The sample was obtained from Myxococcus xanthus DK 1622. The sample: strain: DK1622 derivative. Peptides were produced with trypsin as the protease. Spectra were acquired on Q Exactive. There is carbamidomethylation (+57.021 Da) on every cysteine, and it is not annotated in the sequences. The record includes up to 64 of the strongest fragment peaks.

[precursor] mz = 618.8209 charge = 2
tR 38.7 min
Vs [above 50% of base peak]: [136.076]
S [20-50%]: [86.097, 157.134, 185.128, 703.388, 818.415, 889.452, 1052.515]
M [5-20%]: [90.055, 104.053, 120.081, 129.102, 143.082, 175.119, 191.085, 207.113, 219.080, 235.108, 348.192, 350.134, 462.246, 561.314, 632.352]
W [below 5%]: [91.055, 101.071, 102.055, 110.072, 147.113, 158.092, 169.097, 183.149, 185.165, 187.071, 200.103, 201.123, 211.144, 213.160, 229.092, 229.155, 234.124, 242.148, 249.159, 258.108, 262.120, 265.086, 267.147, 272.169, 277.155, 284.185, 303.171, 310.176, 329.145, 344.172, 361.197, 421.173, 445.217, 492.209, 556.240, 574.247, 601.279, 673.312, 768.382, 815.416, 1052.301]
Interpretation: ALYADAAVTWR [0.99]
Formula: C57H85N15O16; Mass error: -2.1 ppm; Neutral mass: 1235.627 Da; Order not fixed by the main ion series: A1-L2
Annotated peaks: 136.076 is Imm-Y; 157.134 is a2; 86.097 is Imm-L/I; 818.415 is y7; 889.452 is y8; 1052.515 is y9; 185.128 is b2; 703.388 is y6; 207.113 is int(YA-CO); 175.119 is y1; 632.352 is y5; 235.108 is int(YA); 348.192 is b3; 561.314 is y4; 462.246 is y3; 350.134 is int(YAD); 143.082 is int(AA); 258.108 is int(ADA); 361.197 is y2; 249.159 is int(LY-CO); 445.217 is y3-NH3; 277.155 is int(LY); 344.172 is y2-NH3; 329.145 is int(ADAA); 201.123 is int(VT); 421.173 is int(YADA); 158.092 is y1-NH3; 187.071 is int(AD); 242.148 is int(AAV)